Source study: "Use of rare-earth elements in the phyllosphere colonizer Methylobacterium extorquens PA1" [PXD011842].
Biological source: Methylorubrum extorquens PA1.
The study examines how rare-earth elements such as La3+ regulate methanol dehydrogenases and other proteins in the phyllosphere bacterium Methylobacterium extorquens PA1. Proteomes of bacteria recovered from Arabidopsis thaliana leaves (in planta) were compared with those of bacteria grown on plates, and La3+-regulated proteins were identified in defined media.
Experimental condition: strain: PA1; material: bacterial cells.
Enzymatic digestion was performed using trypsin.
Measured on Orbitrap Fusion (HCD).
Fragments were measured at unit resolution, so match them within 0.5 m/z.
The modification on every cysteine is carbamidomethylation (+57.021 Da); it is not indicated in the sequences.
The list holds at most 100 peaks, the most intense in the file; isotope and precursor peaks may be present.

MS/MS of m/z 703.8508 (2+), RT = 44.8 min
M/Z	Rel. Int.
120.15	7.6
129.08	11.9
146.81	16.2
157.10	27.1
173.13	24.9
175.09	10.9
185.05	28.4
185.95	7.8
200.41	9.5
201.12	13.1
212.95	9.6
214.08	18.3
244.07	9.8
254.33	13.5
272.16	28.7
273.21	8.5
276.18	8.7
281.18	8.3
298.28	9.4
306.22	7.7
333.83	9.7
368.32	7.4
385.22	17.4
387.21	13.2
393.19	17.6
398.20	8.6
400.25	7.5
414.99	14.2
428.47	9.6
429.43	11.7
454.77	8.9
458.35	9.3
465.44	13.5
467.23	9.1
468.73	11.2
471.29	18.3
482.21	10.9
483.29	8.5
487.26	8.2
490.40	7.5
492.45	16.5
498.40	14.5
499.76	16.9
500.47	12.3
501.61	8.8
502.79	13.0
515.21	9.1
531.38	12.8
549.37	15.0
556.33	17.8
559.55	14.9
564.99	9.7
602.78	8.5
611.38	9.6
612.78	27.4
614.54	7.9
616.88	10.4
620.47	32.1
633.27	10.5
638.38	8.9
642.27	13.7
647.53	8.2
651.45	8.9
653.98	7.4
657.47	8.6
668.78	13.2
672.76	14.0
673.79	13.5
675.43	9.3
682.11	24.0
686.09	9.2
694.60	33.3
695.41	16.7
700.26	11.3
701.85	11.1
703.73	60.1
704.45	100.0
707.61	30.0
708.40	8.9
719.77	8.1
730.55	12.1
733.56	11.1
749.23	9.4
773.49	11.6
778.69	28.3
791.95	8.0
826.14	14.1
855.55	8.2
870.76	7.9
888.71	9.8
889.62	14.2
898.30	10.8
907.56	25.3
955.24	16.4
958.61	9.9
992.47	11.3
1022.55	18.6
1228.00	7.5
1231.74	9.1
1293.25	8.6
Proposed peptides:
  IASLDEASGAVAM(ox)R (high, 99%)
Molecular formula: C57H99N17O22S; Theoretical neutral mass: 1405.6871 Da; Matched intensity: 23%; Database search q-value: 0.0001; Neutral mass: 1405.687 Da; Order not shown by the fragments: G9-A10, A12-M13
Fragment ions: 175.09 (y1); 393.19 (y3); 492.45 (y4); 620.47 (y6); 707.61 (y7); 778.69 (y8); 907.56 (y9); 1022.55 (y10); 647.53 (y13++); 185.05 (b2); 272.16 (b3); 385.22 (b4); 500.47 (b5); 700.26 (b7); 254.33 (b3-H2O); 611.38 (b6-H2O); 157.10 (a2 or y1-H2O)